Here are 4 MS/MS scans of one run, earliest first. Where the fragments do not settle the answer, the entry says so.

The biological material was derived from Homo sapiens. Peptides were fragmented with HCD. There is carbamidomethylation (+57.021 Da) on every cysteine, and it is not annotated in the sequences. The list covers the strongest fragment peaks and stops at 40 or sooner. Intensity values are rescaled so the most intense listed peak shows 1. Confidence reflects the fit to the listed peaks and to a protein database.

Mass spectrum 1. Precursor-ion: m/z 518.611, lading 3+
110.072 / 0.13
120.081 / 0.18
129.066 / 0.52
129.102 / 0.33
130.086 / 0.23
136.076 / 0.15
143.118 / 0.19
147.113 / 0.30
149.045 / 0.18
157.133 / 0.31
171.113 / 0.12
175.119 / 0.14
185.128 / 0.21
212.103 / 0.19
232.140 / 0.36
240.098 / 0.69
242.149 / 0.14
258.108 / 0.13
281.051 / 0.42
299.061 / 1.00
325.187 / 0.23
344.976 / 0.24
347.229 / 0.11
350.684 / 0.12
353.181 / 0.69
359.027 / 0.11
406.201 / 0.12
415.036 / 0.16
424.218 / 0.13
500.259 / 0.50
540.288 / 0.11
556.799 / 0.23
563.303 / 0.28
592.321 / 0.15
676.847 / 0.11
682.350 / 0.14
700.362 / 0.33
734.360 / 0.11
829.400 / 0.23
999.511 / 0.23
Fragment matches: [(147.113, "y(1) +K"), (347.229, "y(3) +TV"), (563.303, "y(5) +SE"), (700.362, "y(6) +H"), (350.684, "y(6)^2+"), (829.400, "y(7) +E"), (999.511, "y(9) +GL"), (500.259, "y(9)^2+"), (556.799, "y(10)^2+ +L"), (592.321, "y(11)^2+ +A"), (258.108, "b(2) +EQ"), (129.102, "y(1)-H2O"), (130.086, "y(1)-NH3"), (682.350, "y(6)-H2O"), (406.201, "y(7)-H2O^2+"), (240.098, "b(2)-H2O"), (353.181, "b(3)-H2O"), (424.218, "b(4)-H2O"), (143.118, "internal LG-CO"), (157.133, "internal LA-CO"), (171.113, "internal LG"), (185.128, "internal LA"), (242.149, "internal QL"), (110.072, "imm H")]
Candidates, best first:
* EQLALGLEHSETVK, 99%
Formula: C67H112N18O24
Intensity explained: 59%

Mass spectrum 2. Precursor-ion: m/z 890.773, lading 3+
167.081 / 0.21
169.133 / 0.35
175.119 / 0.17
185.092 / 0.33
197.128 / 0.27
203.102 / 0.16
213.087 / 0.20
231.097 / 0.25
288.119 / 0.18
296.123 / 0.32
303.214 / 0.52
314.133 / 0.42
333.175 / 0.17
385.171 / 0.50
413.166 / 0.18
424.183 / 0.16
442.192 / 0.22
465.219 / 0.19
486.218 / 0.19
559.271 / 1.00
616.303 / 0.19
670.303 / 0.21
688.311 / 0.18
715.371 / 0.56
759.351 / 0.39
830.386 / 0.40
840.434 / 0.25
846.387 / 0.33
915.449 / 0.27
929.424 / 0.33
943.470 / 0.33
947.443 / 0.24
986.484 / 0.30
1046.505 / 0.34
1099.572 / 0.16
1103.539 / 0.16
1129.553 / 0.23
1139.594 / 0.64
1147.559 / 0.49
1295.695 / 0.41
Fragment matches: [(333.175, "y(3) +ADK"), (559.271, "y(5) +PE"), (688.311, "y(6) +E"), (759.351, "y(7) +A"), (830.386, "y(8) +A"), (943.470, "y(9) +L"), (1139.594, "y(11) +PV"), (616.303, "b(6)"), (846.387, "b(8) +TE"), (947.443, "b(9) +T"), (1046.505, "b(10) +V"), (1147.559, "b(11) +T"), (670.303, "y(6)-H2O"), (929.424, "b(9)-H2O"), (465.219, "b(9)-H2O^2+"), (1129.553, "b(11)-H2O"), (167.081, "internal PS-H2O"), (169.133, "internal PV-CO"), (185.092, "internal PS"), (197.128, "internal PV"), (203.102, "internal TE-CO"), (213.087, "internal TE-H2O"), (231.097, "internal TE"), (288.119, "internal ETG"), (296.123, "internal PSE-H2O"), (314.133, "internal PSE"), (385.171, "internal PSEA"), (413.166, "internal PEAD")]
Candidates, best first:
* RTETGATETVTPSEAPVLAAEPEADK, 90%
Formula: C112H184N30O45
Intensity explained: 73%

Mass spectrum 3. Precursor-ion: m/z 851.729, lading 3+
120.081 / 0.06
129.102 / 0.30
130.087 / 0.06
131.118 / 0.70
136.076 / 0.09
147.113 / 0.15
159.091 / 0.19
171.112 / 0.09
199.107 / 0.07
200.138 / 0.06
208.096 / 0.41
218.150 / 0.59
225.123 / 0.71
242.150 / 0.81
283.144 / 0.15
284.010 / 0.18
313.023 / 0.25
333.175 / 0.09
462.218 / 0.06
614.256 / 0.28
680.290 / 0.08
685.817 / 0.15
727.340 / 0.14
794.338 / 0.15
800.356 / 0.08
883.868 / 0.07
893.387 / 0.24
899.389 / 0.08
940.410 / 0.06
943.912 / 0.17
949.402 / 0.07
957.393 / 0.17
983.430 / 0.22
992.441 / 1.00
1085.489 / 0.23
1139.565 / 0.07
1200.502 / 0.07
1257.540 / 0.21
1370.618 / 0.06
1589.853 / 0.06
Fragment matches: [(147.113, "y(1) +K"), (218.150, "y(2) +A"), (333.175, "y(3) +D"), (462.218, "y(4) +E"), (680.290, "y(6) +SM"), (794.338, "y(7) +N"), (957.393, "y(8) +Y"), (1085.489, "y(9) +K"), (1200.502, "y(10) +D"), (1257.540, "y(11) +G"), (1370.618, "y(12) +L"), (685.817, "y(12)^2+"), (800.356, "y(14)^2+ +ND"), (893.387, "y(15)^2+ +W"), (943.912, "y(16)^2+ +T"), (992.441, "y(17)^2+ +P"), (129.102, "y(1)-H2O"), (130.087, "y(1)-NH3"), (200.138, "y(2)-H2O"), (983.430, "y(17)-H2O^2+"), (171.112, "internal LG"), (199.107, "internal PT"), (242.150, "internal LQ"), (614.256, "internal PTWND"), (727.340, "internal PTWNDL"), (136.076, "imm Y"), (159.091, "imm W")]
Candidates, best first:
* [Carbamyl]-QRLQPTWNDLGDKYNSMEDAK as its M+1 isotope, 70%
* [Carbamyl]-QRLQ[Deamidated]PTWNDLGDKYNSMEDAK, 10%
* [Carbamyl]-Q[Deamidated]RLQPTWNDLGDKYNSMEDAK, 10%

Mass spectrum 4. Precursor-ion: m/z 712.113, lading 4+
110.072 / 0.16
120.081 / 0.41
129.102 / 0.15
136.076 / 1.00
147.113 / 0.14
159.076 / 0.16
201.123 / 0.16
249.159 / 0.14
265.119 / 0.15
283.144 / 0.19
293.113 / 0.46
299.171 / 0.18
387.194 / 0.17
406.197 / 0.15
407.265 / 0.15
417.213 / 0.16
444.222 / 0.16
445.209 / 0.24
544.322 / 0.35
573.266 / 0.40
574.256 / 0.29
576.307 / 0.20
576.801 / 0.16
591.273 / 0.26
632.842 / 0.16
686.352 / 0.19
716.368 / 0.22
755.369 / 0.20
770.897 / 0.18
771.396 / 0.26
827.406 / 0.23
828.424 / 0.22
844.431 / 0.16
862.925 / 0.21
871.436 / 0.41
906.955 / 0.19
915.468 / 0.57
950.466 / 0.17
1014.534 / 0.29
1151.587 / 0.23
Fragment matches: [(147.113, "y(1) +K"), (407.265, "y(3) +FI"), (544.322, "y(4) +H"), (716.368, "y(6) +GD"), (844.431, "y(7) +Q"), (915.468, "y(8) +A"), (1014.534, "y(9) +V"), (1151.587, "y(10) +H"), (576.307, "y(10)^2+"), (632.842, "y(11)^2+ +L"), (770.897, "y(13)^2+ +FE"), (871.436, "y(15)^2+ +SN"), (906.955, "y(16)^2+ +A"), (950.466, "y(17)^2+ +S"), (129.102, "y(1)-H2O"), (827.406, "y(7)-NH3"), (862.925, "y(15)-NH3^2+"), (159.076, "internal SA"), (201.123, "internal LS"), (265.119, "internal YE-CO"), (293.113, "internal YE"), (299.171, "internal VAQ"), (406.197, "internal LYE"), (110.072, "imm H"), (120.081, "imm F"), (136.076, "imm Y"), (771.396, "y(13)^2+ isotope")]
Candidates, best first:
* LKQ[Deamidated]GLYELSASNFELHVAQGDHFIK, 55%
* LKQGLYELSASNFELHVAQGDHFIK as its M+1 isotope, 35%
A deamidated peptide is hard to tell from a heavier isotope of the unmodified one.